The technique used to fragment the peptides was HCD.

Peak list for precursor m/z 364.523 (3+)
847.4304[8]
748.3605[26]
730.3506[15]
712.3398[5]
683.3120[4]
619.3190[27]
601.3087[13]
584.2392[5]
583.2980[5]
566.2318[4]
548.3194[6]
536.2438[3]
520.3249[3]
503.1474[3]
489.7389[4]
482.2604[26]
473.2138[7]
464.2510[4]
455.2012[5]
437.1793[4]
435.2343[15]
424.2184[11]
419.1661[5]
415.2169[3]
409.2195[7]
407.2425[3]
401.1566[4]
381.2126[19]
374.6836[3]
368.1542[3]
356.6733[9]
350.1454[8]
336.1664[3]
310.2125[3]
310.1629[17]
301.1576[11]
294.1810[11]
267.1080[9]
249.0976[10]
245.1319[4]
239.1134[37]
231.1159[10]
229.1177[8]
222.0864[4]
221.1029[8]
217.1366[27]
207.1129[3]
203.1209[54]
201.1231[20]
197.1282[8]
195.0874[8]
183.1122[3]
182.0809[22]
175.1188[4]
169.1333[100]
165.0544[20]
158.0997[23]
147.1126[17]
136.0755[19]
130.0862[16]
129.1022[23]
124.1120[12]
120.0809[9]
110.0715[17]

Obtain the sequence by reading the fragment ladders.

The neutral mass of the precursor (m/z 364.523, 3+) is 1090.547 Da.

Start at 19.018 (water plus a proton) and follow the y series from the C-terminus:
y1 147.1126: +128.0948 = K
y2 294.1810: +147.0684 = F
y3 381.2126: +87.0316 = S
y4 482.2604: +101.0478 = T
y5 619.3190: +137.0586 = H
y6 748.3605: +129.0415 = E
y7 847.4304: +99.0699 = V
MH+ minus the last y ion: 244.12 = perhaps F + P, or L/I + M (order unknown)

Partial sequence: <244.12>VEHTSFK.

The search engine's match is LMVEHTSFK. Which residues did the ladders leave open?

244.12 Da is LM, whose residues add up to 244.125.
The whole peptide comes to 1090.548 Da, against 1090.547 measured.

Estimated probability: 0.99
Assignments: 619.3190 [y5]; 217.1366 [a2]; 482.2604 [y4]; 748.3605 [y6]; 129.1022 [y1-H2O]; 381.2126 [y3]; 110.0715 [imm. H]; 147.1126 [y1]; 310.1629 [y5++]; 130.0862 [y1-NH3]; 730.3506 [y6-H2O]; 601.3087 [y5-H2O]; 301.1576 [y5-H2O++]; 294.1810 [y2]; 424.2184 [y7++]; 120.0809 [imm. F]; 350.1454 [EHT-H2O internal]; 847.4304 [y7]; 473.2138 [HTSF internal]; 489.7389 [y8++]; 245.1319 [b2]; 464.2510 [y4-H2O]; 415.2169 [y7-H2O++]; 374.6836 [y6++]; 368.1542 [EHT internal]